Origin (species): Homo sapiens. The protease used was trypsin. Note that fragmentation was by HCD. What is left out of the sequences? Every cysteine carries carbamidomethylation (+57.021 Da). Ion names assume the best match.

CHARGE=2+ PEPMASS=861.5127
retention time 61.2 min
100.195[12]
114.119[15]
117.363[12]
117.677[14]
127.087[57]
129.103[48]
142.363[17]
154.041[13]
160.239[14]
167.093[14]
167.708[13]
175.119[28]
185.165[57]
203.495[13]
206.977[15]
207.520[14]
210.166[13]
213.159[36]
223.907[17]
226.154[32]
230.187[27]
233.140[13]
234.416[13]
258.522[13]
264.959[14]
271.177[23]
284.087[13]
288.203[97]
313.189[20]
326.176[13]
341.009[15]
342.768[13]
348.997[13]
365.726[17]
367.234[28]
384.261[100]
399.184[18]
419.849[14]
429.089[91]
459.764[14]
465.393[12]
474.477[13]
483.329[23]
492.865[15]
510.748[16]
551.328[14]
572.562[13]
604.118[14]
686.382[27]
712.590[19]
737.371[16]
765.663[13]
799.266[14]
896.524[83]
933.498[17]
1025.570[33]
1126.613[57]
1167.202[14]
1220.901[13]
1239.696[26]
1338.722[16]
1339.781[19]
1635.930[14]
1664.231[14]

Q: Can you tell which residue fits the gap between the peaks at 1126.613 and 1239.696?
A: Gap of 113.083 observed, consistent with residue mass 113.084 for leucine or isoleucine (L/I).

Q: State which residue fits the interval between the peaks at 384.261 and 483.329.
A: Taking the difference yields 99.068, in agreement with valine (V), residue mass 99.068.

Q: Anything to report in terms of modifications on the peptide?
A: Yes, it carries carbamylation on the N-terminus.

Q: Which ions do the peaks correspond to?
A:
  175.119 y1 +R
  288.203 y2 +L
  686.382 y6
  896.524 y8 +PI
  1025.570 y9 +E
  1126.613 y10 +T
  1239.696 y11 +I
  384.261 b3 +(+43.01)-VIK
  483.329 b4 +V
  271.177 y2-NH3
  367.234 b3-NH3

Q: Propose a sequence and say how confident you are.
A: (+43.01)-VIKVITEPIPVSDLR (good); alternatively VIK(+43.01)VITEPIPVSDLR (speculative)
Too few site-determining ions to place the modification firmly.